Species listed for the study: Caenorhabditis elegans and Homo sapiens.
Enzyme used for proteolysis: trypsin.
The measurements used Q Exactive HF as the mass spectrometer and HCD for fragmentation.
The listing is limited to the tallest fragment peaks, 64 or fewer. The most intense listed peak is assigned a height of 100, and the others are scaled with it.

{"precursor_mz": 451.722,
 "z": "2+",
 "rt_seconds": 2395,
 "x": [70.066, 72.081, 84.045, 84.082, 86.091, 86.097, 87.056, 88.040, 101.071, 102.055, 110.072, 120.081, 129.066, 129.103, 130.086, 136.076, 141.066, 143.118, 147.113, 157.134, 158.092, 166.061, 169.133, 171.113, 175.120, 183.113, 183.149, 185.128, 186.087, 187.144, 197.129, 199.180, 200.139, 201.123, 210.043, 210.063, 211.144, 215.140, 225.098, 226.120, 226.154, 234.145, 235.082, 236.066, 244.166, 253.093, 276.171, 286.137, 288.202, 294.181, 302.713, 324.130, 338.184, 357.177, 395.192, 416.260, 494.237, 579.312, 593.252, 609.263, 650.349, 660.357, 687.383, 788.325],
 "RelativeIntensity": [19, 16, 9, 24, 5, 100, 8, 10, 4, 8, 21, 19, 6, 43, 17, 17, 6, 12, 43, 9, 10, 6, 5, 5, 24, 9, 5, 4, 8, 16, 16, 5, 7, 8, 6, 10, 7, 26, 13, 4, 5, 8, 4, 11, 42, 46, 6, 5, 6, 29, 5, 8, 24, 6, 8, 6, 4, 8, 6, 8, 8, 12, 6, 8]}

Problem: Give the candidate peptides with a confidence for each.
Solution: DHAGLDFK
Confidence in the match: 0.98

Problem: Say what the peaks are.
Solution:
84.082 → imm. K-NH3
86.097 → imm. L/I
88.040 → a1
110.072 → imm. H
120.081 → imm. F
129.103 → y1-H2O
130.086 → y1-NH3
147.113 → y1
225.098 → a2
235.082 → b2-H2O
253.093 → b2
276.171 → y2-H2O
294.181 → y2
324.130 → b3
357.177 → internal AGLD
494.237 → b5
579.312 → y5
609.263 → b6
650.349 → y6

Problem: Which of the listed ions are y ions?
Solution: y1, y2, y5 and y6.

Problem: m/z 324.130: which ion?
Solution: m/z 324.130 is identified as b3, representing the first 3 residues (DHA), charge 1+.